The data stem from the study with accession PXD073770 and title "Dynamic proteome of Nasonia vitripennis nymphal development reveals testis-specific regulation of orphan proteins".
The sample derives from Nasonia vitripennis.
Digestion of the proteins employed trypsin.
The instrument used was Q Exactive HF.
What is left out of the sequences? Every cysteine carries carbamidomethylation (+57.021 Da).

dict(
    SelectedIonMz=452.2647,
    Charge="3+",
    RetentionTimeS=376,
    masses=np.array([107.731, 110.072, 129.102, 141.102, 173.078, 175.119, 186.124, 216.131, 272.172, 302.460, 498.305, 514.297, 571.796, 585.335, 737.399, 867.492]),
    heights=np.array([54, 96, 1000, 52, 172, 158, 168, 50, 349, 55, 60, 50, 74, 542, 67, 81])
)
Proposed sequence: GKSSKPQKLEPR (0.99)
Mods: none | Theoretical neutral mass: 1353.7728 Da | Precursor error: -0.4 ppm | Share of listed intensity explained: 44% | Cleavages seen: 6 of 11 | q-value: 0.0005
Labelled peaks:
y1	175.119
y2	272.172
y4	514.297
y8++	498.305
b2	186.124
b6	585.335